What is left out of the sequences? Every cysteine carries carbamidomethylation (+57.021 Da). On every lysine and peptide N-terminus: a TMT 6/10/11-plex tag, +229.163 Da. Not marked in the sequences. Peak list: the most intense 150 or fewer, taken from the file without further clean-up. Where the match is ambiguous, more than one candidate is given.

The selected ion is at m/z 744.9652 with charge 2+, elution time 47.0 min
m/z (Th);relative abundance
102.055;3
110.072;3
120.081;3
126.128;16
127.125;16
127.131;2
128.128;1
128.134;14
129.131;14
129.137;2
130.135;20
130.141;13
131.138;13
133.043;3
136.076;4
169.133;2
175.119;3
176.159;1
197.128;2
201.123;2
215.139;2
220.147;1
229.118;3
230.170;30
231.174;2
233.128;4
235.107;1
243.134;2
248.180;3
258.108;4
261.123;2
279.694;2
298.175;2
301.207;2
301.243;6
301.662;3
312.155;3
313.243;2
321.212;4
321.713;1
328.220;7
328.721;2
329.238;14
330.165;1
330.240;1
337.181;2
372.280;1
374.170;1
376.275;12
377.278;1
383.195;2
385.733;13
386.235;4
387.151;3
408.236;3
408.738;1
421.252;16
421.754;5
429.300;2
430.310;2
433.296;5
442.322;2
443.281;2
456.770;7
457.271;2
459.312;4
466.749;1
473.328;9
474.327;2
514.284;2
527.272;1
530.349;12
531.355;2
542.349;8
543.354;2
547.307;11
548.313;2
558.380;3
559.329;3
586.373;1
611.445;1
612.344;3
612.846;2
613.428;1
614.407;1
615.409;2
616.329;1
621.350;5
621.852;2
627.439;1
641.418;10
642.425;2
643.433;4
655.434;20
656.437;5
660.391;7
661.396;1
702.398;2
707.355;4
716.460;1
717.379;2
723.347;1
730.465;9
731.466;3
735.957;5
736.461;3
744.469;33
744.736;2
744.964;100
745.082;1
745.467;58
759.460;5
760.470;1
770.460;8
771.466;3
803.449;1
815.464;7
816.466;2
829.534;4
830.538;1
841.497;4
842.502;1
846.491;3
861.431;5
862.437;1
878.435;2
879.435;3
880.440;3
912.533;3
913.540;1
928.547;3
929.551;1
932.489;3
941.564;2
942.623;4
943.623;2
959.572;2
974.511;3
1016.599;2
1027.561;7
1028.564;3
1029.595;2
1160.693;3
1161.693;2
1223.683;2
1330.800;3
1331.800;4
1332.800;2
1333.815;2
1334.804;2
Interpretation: VW(diox)LVSLGPK [probable]
Elemental formula: C65[13C]8H119N13[15N]2O17; Calculated mass: 1487.9117 Da; Precursor mass error: +2.8 ppm; Share of listed intensity explained: 55%; Bonds covered: 8 of 8; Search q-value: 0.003; Stretches of unproven order: none
Matched peaks:
mz,ion
126.128,reporter ion
127.125,reporter ion
127.131,reporter ion
128.128,reporter ion
128.134,reporter ion
129.131,reporter ion
129.137,reporter ion
130.135,reporter ion
130.141,reporter ion
131.138,reporter ion
230.170,intact tag
231.174,intact tag M+1
301.243,a1
329.238,b1
330.240,b1 M+1
376.275,y1
377.278,y1 M+1
473.328,y2
474.327,y2 M+1
530.349,y3
531.355,y3 M+1
547.307,b2
548.313,b2 M+1
643.433,y4
660.391,b3
661.396,b3 M+1
730.465,y5
731.466,a4
735.957,p-H2O++
736.461,p-H2O++ M+1
744.964,p++
745.467,p++ M+1
759.460,b4
760.470,b4 M+1
829.534,y6
830.538,y6 M+1
846.491,b5
941.564,b6-H2O
942.623,y7
943.623,y7 M+1
959.572,b6
1016.599,b7
1160.693,y8
1161.693,y8 M+1

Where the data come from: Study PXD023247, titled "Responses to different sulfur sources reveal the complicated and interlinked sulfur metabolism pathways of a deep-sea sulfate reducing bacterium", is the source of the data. The biological source of the sample is Oceanidesulfovibrio marinus. Conditions of this sample: run type: fraction series; strain: CS1; material: cells. The proteins had been digested by trypsin. Fragment spectra were generated by HCD and measured on Q Exactive Plus.